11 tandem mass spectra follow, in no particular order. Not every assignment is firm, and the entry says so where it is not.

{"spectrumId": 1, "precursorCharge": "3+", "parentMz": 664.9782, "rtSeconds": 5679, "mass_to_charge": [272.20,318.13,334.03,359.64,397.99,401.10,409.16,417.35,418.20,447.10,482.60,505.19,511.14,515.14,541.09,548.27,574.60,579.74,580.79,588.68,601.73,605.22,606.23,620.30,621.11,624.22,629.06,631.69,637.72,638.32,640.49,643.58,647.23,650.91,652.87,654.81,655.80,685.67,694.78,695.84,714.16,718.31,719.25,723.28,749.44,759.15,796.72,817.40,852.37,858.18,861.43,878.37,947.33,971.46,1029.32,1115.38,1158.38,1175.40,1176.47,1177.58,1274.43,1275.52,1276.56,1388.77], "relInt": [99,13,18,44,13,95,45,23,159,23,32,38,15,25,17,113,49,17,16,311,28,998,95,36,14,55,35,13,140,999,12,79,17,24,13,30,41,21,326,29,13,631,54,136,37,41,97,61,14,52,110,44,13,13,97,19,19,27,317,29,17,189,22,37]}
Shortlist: {"[+304.2071]-ISDEEC[+47.9847]FVLGM[+15.9949]EPR": "about even, 40%"}
Fragment ions:
  272.20 y2
  359.64 y6²⁺
  401.10 y3
  409.16 y7²⁺
  418.20 b1
  482.60 y8²⁺
  505.19 b2
  548.27 y4
  588.68 b7²⁺
  605.22 y5
  606.23 y5 13C
  620.30 b3
  621.11 b3 13C
  638.32 b8²⁺
  694.78 b9²⁺
  718.31 y6
  719.25 y6 13C
  723.28 b10²⁺
  749.44 b4
  796.72 b11²⁺
  817.40 y7
  861.43 b12²⁺
  878.37 b5
  1029.32 b6
  1176.47 b7
  1177.58 b7 13C
  1275.52 b8
  1276.56 b8 13C

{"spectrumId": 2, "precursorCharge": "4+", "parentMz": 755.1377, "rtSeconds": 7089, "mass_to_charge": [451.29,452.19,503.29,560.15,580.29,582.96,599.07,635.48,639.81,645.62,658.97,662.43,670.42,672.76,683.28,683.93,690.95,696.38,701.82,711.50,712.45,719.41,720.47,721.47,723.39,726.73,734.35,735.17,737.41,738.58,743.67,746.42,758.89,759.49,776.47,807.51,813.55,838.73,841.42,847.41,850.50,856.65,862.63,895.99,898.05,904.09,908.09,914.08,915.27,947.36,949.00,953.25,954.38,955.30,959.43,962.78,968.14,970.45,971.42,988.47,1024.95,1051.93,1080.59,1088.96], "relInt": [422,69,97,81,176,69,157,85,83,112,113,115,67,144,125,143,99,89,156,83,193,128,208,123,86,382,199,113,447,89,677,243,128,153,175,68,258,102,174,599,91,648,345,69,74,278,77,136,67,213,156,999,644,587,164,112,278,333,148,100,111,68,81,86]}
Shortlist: {"[TMTpro]-FFLEEIQLGEELLAQGDYEK[TMTpro] + a calcium ion in place of two protons (+37.947 Da) (site open)": "highly likely, 90%"}
Fragment ions:
  451.29 y1
  580.29 y2
  712.45 b3
  841.42 b4
  847.41 y12²⁺
  895.99 b12²⁺
  904.09 y13²⁺
  968.14 y14²⁺
  970.45 b5
  971.42 b5 13C
  1024.95 y15²⁺
  1051.93 b15²⁺
  1088.96 y16²⁺

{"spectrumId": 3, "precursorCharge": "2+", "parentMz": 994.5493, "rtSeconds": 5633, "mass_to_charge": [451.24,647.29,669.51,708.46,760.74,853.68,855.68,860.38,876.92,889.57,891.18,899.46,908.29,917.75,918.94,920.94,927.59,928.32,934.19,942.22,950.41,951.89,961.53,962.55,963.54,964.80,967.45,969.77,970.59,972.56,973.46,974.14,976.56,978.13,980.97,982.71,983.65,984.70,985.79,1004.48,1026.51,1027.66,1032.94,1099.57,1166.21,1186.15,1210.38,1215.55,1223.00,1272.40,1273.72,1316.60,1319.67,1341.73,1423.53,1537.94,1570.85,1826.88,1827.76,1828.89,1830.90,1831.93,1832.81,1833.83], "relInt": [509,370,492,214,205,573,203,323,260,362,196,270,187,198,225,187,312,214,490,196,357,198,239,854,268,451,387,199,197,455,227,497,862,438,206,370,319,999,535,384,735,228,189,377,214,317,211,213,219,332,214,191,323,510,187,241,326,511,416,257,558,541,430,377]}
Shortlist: {"[TMTpro]-LNDLEDALQQAK[TMTpro] plus a sodium ion in place of a proton (+21.982 Da), site not determined": "highly likely, 90%"}
Fragment ions:
  451.24 y1
  647.29 b3
  889.57 b5
  962.55 y6
  963.54 y6 13C
  1026.51 b6
  1027.66 b6 13C
  1099.57 y7
  1341.73 y9
  1570.85 y11

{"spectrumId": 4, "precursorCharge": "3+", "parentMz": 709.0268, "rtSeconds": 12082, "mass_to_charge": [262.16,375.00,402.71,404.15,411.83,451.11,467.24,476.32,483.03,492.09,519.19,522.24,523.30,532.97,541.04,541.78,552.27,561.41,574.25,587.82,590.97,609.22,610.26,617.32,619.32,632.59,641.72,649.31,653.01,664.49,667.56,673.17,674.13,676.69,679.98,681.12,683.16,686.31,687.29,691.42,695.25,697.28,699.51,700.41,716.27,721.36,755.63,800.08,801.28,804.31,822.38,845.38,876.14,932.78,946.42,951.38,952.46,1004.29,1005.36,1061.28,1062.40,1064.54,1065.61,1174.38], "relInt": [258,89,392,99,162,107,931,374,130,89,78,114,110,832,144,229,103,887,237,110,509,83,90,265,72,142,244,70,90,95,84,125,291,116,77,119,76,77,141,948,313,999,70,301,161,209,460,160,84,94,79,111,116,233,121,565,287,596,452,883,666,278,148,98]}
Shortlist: {"[+304.2071]-VGLFTEIGPM[+15.9949]SC[+47.9847]FISR": "about even, 40%"}
Fragment ions:
  262.16 y2
  375.00 y3
  404.15 b1
  476.32 b6²⁺
  522.24 y4
  552.27 b8-H2O²⁺
  561.41 b8²⁺
  574.25 b3
  587.82 y10²⁺
  610.26 b9²⁺
  673.17 y5
  683.16 b10²⁺
  721.36 b4
  804.31 b5-H2O
  822.38 b5
  876.14 b13²⁺
  951.38 b6
  952.46 b6 13C
  1004.29 y8
  1005.36 y8 13C
  1061.28 y9
  1062.40 y9 13C
  1064.54 b7
  1065.61 b7 13C
  1174.38 y10

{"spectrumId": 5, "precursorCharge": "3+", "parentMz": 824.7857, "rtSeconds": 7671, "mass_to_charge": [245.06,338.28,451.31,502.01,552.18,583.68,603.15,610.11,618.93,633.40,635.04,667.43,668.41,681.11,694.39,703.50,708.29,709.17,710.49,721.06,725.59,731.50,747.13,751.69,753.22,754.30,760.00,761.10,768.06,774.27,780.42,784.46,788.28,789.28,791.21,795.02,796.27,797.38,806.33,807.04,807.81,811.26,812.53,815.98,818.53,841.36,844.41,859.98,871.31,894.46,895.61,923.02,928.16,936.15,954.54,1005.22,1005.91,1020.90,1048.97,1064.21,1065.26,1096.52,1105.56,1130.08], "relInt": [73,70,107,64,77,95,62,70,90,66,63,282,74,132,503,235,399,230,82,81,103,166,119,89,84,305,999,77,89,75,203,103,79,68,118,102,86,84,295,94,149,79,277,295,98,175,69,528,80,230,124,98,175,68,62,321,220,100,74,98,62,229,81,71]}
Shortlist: {"[TMTpro]-DLVVLLFETALLSSGFSLED": "highly likely, 90%"}
Fragment ions:
  245.06 y2-H2O
  610.11 y5
  667.43 y6
  668.41 y6 13C
  694.39 b10-H2O²⁺
  703.50 b10²⁺ or a4
  731.50 b4
  754.30 y7
  760.00 b11²⁺
  841.36 y8
  844.41 b5
  859.98 b13²⁺
  923.02 b15-H2O²⁺
  954.54 y9
  1005.22 b16²⁺
  1048.97 b17²⁺
  1105.56 b18²⁺

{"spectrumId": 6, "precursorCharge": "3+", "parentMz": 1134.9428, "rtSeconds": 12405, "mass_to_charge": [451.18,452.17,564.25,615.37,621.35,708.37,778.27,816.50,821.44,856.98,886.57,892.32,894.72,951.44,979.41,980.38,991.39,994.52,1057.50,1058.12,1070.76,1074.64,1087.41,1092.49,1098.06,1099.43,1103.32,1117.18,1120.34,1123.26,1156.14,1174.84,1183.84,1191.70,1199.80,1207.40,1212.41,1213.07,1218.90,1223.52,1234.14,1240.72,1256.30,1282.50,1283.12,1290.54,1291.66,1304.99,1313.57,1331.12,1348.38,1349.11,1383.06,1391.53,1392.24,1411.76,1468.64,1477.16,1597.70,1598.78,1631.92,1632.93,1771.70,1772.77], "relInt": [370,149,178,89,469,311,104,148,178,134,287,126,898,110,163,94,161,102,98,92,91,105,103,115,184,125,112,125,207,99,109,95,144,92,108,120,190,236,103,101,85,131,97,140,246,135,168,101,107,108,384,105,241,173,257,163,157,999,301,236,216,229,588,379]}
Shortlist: {"[+304.2071]-FYYNVESC[+47.9847]GSLRPETIVLSALSGLK[+304.2071]": "about even, 40%"}
Fragment ions:
  451.18 y1
  564.25 y2
  615.37 b2
  621.35 y3
  708.37 y4
  778.27 b3
  816.50 y13²⁺
  821.44 y5
  886.57 b12²⁺
  892.32 b4
  894.72 y14²⁺
  951.44 y15²⁺
  979.41 y7
  980.38 y7 13C
  991.39 b5
  994.52 y16²⁺
  1074.64 y8-H2O
  1092.49 y8 or a6
  1120.34 b6
  1156.14 b17²⁺
  1191.70 y9
  1207.40 b7
  1213.07 b18²⁺
  1256.30 y21²⁺ or b19²⁺
  1282.50 b20-H2O²⁺
  1291.66 b20²⁺
  1313.57 y22²⁺
  1348.38 b21²⁺
  1391.53 b22²⁺
  1477.16 b24²⁺
  1597.70 b11-H2O
  1598.78 b11-H2O 13C
  1631.92 y13
  1632.93 y13 13C
  1771.70 b12
  1772.77 b12 13C

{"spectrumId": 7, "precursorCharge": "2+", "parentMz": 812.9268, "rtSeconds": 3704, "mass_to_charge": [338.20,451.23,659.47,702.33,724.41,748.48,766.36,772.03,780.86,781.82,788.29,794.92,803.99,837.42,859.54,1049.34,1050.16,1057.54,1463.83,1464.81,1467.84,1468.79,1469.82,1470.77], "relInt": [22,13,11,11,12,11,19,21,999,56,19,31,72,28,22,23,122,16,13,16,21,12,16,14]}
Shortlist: {"[TMTpro]-AM[Oxidation]QDAEVSK[TMTpro] plus a sodium ion in place of a proton (+21.982 Da), site not determined": "about even, 40%"}
Fragment ions:
  451.23 y1
  766.36 b4
  803.99 p-H2O²⁺
  837.42 b5
  859.54 y5

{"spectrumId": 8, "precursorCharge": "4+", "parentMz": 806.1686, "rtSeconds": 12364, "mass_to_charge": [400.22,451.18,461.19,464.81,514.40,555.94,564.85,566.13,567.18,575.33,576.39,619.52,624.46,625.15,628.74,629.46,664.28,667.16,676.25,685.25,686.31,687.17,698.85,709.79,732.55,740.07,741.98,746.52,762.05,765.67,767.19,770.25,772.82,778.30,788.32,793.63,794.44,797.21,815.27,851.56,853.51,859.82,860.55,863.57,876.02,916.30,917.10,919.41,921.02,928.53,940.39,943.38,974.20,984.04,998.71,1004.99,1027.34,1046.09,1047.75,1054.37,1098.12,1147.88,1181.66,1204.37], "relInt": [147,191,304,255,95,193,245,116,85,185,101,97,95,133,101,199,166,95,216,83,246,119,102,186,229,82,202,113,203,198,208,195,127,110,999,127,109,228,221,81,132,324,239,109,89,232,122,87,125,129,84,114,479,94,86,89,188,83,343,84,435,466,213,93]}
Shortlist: {"[TMTpro]-VPYPVFESNPEFLYVEGLPEGIPFR with a sodium ion in place of a proton (+21.982 Da) (unlocalised)": "less likely, 25%"}
Fragment ions:
  664.28 b3
  815.27 y7
  860.55 b5
  928.53 y8
  943.38 y16²⁺
  1004.99 b14²⁺
  1147.88 b17²⁺
  1181.66 y20²⁺
  1204.37 b18²⁺

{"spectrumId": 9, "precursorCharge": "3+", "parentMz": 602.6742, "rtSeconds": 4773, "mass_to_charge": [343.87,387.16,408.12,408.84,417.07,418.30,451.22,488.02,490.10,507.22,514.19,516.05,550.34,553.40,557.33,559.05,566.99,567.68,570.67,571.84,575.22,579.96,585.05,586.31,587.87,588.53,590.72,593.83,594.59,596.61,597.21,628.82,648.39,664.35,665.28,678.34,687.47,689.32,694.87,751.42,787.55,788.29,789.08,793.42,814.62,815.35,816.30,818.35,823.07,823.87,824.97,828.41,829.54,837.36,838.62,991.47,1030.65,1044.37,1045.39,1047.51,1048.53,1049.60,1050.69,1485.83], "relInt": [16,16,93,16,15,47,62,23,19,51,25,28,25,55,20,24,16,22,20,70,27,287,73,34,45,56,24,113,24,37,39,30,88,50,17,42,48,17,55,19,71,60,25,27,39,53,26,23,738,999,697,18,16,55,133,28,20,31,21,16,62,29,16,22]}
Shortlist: {"[TMTpro]-ITELTEENVK[TMTpro] with a sodium ion in place of a proton (+21.982 Da); the site is not settled": "about even, 40%"}
Fragment ions:
  408.12 y4²⁺
  418.30 b1
  451.22 y1
  514.19 y6-H2O²⁺
  550.34 y2
  571.84 b7²⁺
  579.96 y7²⁺
  628.82 b8²⁺
  648.39 b3
  664.35 y3
  665.28 y3 13C
  678.34 b9²⁺
  694.87 y9²⁺
  815.35 y4
  816.30 y4 13C
  991.47 b6

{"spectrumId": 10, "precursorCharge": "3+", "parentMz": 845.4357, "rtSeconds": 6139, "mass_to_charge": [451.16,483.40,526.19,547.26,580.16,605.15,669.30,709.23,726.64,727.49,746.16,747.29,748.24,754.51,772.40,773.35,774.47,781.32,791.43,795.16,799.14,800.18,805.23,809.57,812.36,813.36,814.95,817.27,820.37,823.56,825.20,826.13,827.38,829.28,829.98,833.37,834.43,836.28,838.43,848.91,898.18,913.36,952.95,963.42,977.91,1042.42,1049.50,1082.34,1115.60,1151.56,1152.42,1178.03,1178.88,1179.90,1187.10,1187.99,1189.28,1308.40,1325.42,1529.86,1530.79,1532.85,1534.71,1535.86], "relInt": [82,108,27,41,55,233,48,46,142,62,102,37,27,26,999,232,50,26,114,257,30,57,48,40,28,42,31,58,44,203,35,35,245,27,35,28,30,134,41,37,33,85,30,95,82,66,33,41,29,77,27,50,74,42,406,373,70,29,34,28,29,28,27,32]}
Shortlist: {"[TMTpro]-LK[TMTpro]DQDQ[Deamidated]DEDEEEK[TMTpro]": "about even, 60%", "[TMTpro]-LK[TMTpro]DQ[Deamidated]DQDEDEEEK[TMTpro]": "less likely, 35%"}
Fragment ions for the leading candidate:
  451.16 y1
  483.40 b3²⁺
  605.15 b5²⁺
  669.30 b6²⁺
  726.64 b7²⁺
  791.43 b8²⁺
  820.37 y4-H2O
  838.43 y4
  848.91 b9²⁺
  913.36 b10²⁺
  977.91 b11²⁺
  1042.42 b12²⁺

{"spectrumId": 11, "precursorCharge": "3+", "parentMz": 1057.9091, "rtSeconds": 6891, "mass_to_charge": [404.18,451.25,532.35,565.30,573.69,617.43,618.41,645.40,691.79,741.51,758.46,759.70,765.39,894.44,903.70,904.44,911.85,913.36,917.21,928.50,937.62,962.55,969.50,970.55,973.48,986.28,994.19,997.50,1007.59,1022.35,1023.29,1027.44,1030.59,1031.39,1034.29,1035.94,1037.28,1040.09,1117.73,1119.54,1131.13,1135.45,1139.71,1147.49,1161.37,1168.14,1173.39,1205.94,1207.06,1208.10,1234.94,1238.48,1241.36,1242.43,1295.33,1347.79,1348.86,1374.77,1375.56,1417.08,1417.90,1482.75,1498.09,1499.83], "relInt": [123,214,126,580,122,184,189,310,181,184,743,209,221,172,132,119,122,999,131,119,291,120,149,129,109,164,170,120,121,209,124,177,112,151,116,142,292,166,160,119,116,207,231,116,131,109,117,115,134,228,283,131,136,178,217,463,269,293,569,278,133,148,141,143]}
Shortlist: {"[+304.2071]-VQILPEC[+47.9847]VLPSTM[+15.9949]SAVQLESLNK[+304.2071]": "less likely, 35%"}
Fragment ions:
  404.18 b1
  451.25 y1
  532.35 b2
  565.30 y2
  617.43 a3
  645.40 b3
  741.51 b4-NH3
  758.46 b4
  765.39 y4
  894.44 y5
  913.36 y14²⁺
  969.50 y15²⁺ or b15²⁺
  1007.59 y6
  1135.45 b7 or y7
  1139.71 b18²⁺
  1208.10 y19²⁺
  1295.33 b21-H2O²⁺
  1347.79 b9
  1348.86 b9 13C
  1374.77 y10-H2O

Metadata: The analysed material came from Mus musculus. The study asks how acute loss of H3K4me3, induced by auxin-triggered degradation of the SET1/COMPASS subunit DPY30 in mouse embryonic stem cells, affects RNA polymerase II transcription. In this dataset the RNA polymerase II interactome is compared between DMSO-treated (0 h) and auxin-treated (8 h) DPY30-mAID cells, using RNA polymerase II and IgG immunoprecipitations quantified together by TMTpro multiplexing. Cell lysates immunoprecipitated with anti-RNAPII (8WG16) or IgG, on-bead trypsin/LysC digestion, TMTpro labelling, pooled, high-pH reversed-phase fractionation into 4 fractions plus unfractionated; nanoAcquity LC on Orbitrap Fusion Lumos. The sample: strain: E14 embryonic stem cells, DPY30-mAID; material: cells; extract: immunoprecipitate; mixed conditions: vehicle (DMSO) 0 h and auxin 8 h; anti-RNA polymerase II and IgG control pull-downs. Protein digestion was performed with trypsin. The measurements used Orbitrap Fusion Lumos as the mass spectrometer and CID for fragmentation. Expect fragment mass errors of up to 0.5 m/z.